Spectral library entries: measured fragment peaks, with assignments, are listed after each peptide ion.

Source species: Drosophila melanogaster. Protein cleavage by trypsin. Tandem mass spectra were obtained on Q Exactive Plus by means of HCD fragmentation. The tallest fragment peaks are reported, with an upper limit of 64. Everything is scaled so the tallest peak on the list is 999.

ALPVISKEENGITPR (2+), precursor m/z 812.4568
129.103	89	?
136.076	32	?
147.113	25	?
157.134	90	a(2)
169.133	74	int PV-28
172.116	45	?
175.119	73	y(1)
185.129	83	b(2)
197.129	158	int PV
201.087	35	?
217.137	293	?
243.134	32	?
245.132	165	?
258.108	28	?
272.172	61	y(2)
282.181	85	b(3)
301.187	23	?
302.189	23	?
310.212	79	int LPV
314.171	35	?
353.254	27	a(4)
373.219	57	y(3)
374.174	94	?
381.250	136	b(4)
397.245	30	int PVIS
415.231	23	?
462.231	55	?
466.339	26	a(5)
494.334	39	b(5)
522.279	34	y(9)^2
565.796	33	y(10)^2
599.293	41	?
618.769	26	?
622.335	135	y(11)^2
625.294	70	?
657.369	44	y(6)
711.384	43	?
720.396	999	y(13)^2
776.370	25	?
776.940	47	y(14)^2
786.410	50	y(7)
788.356	64	?
802.381	35	?
803.945	35	parent-17^2
805.404	25	?
805.744	27	?
806.068	26	?
902.399	101	?
915.452	139	y(8)
976.476	27	?
1023.522	35	?
1030.506	27	?
1043.550	74	y(9)
1065.464	61	?
1122.488	99	?
1123.478	32	?
1130.583	236	y(10)
1179.506	217	?
1237.570	30	?
1243.669	130	y(11)
1250.544	171	?
1342.735	37	y(12)
1379.586	148	?
1439.792	87	y(13)
ID confidence: 99%

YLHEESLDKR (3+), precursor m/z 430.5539
91.058	71	?
97.169	45	?
98.985	168	?
101.071	44	?
102.055	60	Imm-E
104.053	27	?
110.072	167	Imm-H
114.092	34	?
120.081	54	?
129.103	190	?
130.087	30	?
136.076	343	Imm-Y
147.113	94	?
149.045	32	?
157.134	48	?
167.056	147	?
175.119	157	y(1)
183.113	39	?
185.129	33	?
200.139	32	?
203.103	26	?
203.128	132	?
208.953	120	?
210.951	63	?
225.043	28	?
228.135	56	?
244.166	25	?
249.160	225	a(2)
251.150	65	?
267.109	42	?
274.188	33	?
277.155	28	b(2)
303.214	224	y(2)
309.682	33	y(5)^2
318.922	32	?
320.920	46	?
329.717	26	?
338.505	181	y(8)^3
342.018	70	?
344.977	53	?
359.029	410	?
360.029	999	?
361.026	491	?
376.201	67	y(9)^3
399.746	32	?
409.233	46	?
411.851	25	?
414.213	39	b(3)
415.037	73	?
418.241	77	y(3)
420.240	61	?
421.759	29	?
438.724	49	y(7)^2
501.243	40	?
507.255	333	y(8)^2
545.343	51	?
563.797	41	y(9)^2
645.370	45	?
658.429	29	?
677.329	25	?
711.294	53	?
747.403	25	y(6)
748.366	32	?
876.443	52	y(7)
ID confidence: 99%